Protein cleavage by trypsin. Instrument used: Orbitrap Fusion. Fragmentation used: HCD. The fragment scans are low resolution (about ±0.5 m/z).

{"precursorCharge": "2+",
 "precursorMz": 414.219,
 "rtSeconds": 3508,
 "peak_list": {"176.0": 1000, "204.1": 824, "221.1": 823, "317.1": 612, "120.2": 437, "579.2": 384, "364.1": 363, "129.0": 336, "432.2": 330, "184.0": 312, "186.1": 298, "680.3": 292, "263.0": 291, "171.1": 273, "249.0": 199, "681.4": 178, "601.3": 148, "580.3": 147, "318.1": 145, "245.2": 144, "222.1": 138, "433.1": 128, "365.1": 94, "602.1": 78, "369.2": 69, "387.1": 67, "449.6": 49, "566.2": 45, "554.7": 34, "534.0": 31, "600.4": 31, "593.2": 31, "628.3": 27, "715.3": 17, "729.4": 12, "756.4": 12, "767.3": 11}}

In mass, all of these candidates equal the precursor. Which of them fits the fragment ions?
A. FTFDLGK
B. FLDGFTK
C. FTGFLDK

It's A: FTFDLGK.

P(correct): 0.99
Ion assignments: 204.1 y2, 317.1 y3, 432.2 y4, 579.2 y5, 680.3 y6, 249.0 b2, 129.0 y1-18, 186.1 y2-18, 221.1 a2, 433.1 y4 M+1, 580.3 y5 M+1